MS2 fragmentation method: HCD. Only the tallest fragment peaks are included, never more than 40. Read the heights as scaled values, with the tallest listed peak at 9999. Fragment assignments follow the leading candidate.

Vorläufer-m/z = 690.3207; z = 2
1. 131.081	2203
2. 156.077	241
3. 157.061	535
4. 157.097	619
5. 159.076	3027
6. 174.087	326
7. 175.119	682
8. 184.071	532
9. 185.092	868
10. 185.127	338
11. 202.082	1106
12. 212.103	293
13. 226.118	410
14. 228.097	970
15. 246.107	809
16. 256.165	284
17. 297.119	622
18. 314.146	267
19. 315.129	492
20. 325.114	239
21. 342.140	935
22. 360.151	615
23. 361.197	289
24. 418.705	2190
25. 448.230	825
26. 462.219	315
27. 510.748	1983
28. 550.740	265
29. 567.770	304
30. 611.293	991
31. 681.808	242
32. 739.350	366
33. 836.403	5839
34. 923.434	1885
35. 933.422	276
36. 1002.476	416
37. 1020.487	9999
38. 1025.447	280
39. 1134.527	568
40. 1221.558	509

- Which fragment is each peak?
  y1 (175.119), y2 (361.197), y3 (448.230), y4 (611.293), y5 (739.350), y6 (836.403), y6^2+ (418.705), y7 (923.434), y7^2+ (462.219), y8 (1020.487), y8^2+ (510.748), y9 (1134.527), y9^2+ (567.770), y10 (1221.558), b2 (159.076), b3 (246.107), b4 (360.151), y8-18 (1002.476), b3-18 (228.097), b4-18 (342.140), a2 (131.081), prec-17^2+ (681.808), int PS-28 (157.097), int SN-28 (174.087), int SN-18 (184.071), int PS (185.092), int SN (202.082), int NP (212.103), int PQ (226.118)

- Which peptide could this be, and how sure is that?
  1. SASNPSPQYSWR	99%

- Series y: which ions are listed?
  y1, y2, y3, y4, y5, y6, y7, y8, y9 and y10.

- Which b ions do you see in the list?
  b2, b3 and b4.

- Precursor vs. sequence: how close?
  Expected m/z 690.3206; deviation +0.2 ppm.

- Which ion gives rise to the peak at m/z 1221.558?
  m/z: 1221.558 | Ion: y10 | Description: the last 10 residues (SNPSPQYSWR), charge 1+